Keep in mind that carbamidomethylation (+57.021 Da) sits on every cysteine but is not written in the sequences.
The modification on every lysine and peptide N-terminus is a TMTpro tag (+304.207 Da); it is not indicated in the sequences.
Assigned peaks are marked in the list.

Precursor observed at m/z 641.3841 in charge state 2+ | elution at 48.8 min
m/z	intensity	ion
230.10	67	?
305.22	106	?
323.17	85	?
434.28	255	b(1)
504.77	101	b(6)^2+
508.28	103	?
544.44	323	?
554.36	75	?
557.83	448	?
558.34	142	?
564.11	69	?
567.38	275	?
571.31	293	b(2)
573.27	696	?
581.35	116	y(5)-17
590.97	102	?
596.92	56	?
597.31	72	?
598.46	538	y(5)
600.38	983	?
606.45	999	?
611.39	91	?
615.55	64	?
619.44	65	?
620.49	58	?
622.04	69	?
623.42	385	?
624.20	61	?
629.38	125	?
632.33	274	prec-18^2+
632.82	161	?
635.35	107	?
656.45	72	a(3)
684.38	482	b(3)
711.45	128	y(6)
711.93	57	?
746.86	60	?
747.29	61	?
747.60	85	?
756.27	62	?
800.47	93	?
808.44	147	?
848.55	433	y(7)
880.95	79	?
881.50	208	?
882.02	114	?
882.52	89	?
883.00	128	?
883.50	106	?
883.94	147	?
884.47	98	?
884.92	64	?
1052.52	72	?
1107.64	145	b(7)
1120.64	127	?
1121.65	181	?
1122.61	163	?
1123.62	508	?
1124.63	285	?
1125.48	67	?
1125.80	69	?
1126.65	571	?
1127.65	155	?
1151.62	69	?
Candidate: EHIPVQVR, probability 0.98
Chemical formula: C51[13C]7H97N15[15N]2O15
Precursor mass error: +0.8 ppm
Bond coverage: 5 of 7
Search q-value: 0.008
Order taken from the database: P4-Q6

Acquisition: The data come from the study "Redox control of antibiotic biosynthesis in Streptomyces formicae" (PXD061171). The sample under study is from Streptomyces formicae. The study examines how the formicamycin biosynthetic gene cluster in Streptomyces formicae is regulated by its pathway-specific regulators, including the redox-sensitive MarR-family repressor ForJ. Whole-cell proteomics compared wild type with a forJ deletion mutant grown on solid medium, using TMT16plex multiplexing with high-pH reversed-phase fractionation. Conditions of this sample: material: whole-cell biomass; medium: SFM agar; time: 5 days growth. Digest: trypsin. Instrument: Orbitrap Eclipse; fragmentation: CID. Low-resolution MS/MS; allow 0.5 m/z on fragment masses.